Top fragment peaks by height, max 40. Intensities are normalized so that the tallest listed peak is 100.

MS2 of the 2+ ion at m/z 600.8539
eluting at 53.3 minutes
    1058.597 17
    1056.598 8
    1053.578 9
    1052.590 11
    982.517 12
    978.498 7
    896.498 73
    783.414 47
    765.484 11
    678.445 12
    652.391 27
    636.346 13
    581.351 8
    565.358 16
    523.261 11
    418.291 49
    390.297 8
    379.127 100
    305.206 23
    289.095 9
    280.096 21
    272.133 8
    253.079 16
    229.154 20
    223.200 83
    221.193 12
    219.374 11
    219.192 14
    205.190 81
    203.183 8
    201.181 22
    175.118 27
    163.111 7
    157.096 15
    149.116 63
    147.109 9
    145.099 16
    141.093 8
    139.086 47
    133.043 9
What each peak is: 175.118 -> y1 | 523.261 -> y4 | 636.346 -> y5 | 783.414 -> y6 | 418.291 -> b1 | 565.358 -> b2 | 678.445 -> b3 | 272.133 -> y2-NH3 | 390.297 -> a1
Assignment: [+304.2054]-LFLFSNR - 95%
Elemental formula: C50[13C]7H89N14[15N]O13
Calculated mass: 1199.6969 Da
Bonds covered: 4 of 6
Neutral mass: 1199.693 Da
Order taken from the database: F4-N6

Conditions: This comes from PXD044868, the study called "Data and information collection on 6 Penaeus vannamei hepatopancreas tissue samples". Derived from Penaeus vannamei. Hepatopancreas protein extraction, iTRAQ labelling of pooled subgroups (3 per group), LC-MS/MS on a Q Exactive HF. The protein sample was treated with trypsin for digestion. The mass spectrometer used for acquisition was Q Exactive HF.